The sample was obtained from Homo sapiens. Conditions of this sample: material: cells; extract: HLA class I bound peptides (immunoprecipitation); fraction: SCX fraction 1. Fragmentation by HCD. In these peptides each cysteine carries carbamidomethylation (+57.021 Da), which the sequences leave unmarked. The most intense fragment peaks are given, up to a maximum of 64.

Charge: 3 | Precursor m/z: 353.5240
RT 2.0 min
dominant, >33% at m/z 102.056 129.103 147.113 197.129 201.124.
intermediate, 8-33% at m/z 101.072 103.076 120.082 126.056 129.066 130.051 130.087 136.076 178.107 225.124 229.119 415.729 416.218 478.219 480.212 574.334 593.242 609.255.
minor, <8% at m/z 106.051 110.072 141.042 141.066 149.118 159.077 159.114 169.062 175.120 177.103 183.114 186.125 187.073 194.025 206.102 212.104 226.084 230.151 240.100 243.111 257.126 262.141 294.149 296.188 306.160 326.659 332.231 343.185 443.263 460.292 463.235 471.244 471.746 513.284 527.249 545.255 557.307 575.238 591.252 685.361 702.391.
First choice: VEGAQNQGKK [firm]
Formula: C43H75N15O16
Explained intensity: 46%
Bonds covered: 6 of 9
Protein: Ribosome-binding protein 1 (RRBP1, Q9P2E9)
Species: Homo sapiens
Assigned peaks: y1 147.113; y3 332.231; y4 460.292; y5 574.334; y6 702.391; y8 2+ 415.729; b2 229.119; y1-H2O 129.103; y1-NH3 130.087; y4-NH3 443.263; y5-NH3 557.307; y6-NH3 685.361; y6-NH3 2+ 343.185; y9-H2O 2+ 471.244; a2 201.124; GAQ internal 257.126; Imm-Q 101.072; Imm-E 102.056; y9-H2O 2+ M+1 471.746